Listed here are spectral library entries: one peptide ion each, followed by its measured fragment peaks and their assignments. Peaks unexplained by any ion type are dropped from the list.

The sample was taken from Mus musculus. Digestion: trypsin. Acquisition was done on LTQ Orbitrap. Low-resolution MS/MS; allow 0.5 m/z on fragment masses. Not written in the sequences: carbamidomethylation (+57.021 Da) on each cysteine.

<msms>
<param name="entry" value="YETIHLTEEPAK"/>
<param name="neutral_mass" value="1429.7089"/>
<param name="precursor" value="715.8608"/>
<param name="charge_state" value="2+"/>
<masses>265.16 293.03 315.35 376.23 394.25 426.34 444.37 445.37 462.75 489.29 519.26 570.10 616.45 644.47 645.39 674.35 675.41 706.85 739.41 757.46 758.42 787.44 788.59 858.38 924.51 925.54 987.47 988.60 1037.51 1038.48 1116.58 1117.55 1138.61 1139.75 1284.65 1285.52</masses>
<heights>7 9 17 19 14 24 38 7 28 10 6 60 7 41 7 46 13 49 7 29 9 51 19 6 100 51 49 29 17 8 36 18 22 14 10 8</heights>
<annotation>"a2" "b2" "y3" "b3-H2O" "b3 or y7 2+" "y4-H2O" "y4" "y4 M+1" "y8 2+" "b4-H2O" "y9 2+" "y10 2+" "a5" "b5" "b5 M+1" "y6" "y6 M+1" "p-H2O 2+" "b6-H2O" "b6" "b6 M+1" "y7" "y7 M+1" "b7" "y8" "y8 M+1" "b8" "b8 M+1" "y9" "y9 M+1" "b9" "b9 M+1" "y10" "y10 M+1" "b11" "b11 M+1"</annotation>
</msms>
Est. probability: 99%

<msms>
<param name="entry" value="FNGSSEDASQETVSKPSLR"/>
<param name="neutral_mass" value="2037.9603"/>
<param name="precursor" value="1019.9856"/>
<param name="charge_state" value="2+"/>
<masses>472.28 473.16 600.37 651.92 687.42 688.29 719.23 720.21 786.42 817.89 887.55 888.60 889.26 946.40 1011.25 1134.49 1231.53 1232.67 1235.55 1302.52 1303.67 1400.70 1546.79 1549.61 1550.61 1567.69</masses>
<heights>100 26 36 14 86 21 7 13 31 12 44 10 37 8 40 11 48 24 8 68 33 8 9 9 11 10</heights>
<annotation>"y4" "y4 M+1" "y5" "y12 2+" "y6" "y6 M+1" "b7-H2O" "b7-NH3" "y7" "y15 2+" "y8" "y8 M+1" "y17 2+" "y18 2+" "p-H2O 2+" "b11-H2O" "y11" "y11 M+1" "b12-H2O" "y12" "y12 M+1" "y13-NH3" "y14" "b15-H2O" "b15-NH3" "b15"</annotation>
</msms>
Est. probability: 99%

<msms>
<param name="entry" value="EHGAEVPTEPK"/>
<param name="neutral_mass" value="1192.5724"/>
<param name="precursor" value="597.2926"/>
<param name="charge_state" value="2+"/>
<masses>244.24 249.08 267.21 524.25 532.83 571.35 588.28 605.37 670.44 799.51 927.51 932.53 950.43</masses>
<heights>4 3 2 2 2 12 100 5 4 3 9 3 4</heights>
<annotation>"y2" "b2-H2O" "b2" "b5" "y10 2+" "y5" "p-H2O 2+" "b6-H2O" "y6" "y7" "y9" "b9-H2O" "b9"</annotation>
</msms>
Est. probability: 99%

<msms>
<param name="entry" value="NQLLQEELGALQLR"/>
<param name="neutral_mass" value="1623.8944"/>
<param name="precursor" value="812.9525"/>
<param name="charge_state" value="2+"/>
<masses>288.28 356.22 416.30 469.40 529.40 597.39 600.40 657.43 726.25 756.25 770.51 803.72 855.38 899.70 951.58 1007.38 1008.50 1025.43 1028.65 1078.58 1079.50 1096.59 1138.60 1156.76 1192.56 1209.49 1269.86 1337.54 1382.85 1450.65</masses>
<heights>8 21 47 13 64 8 49 100 11 8 38 44 13 29 22 8 19 25 32 9 17 46 8 52 12 56 31 29 25 20</heights>
<annotation>"y2" "b3" "y3" "b4" "y4" "b5" "y5" "y6" "b6" "y13 2+" "y7" "p-H2O 2+" "b7" "y8" "b8-NH3" "b9-H2O" "b9-NH3" "b9" "y9" "b10-H2O" "b10-NH3" "b10" "y10-H2O" "y10" "b11-NH3" "b11" "y11" "b12" "y12" "b13"</annotation>
</msms>
Est. probability: 99%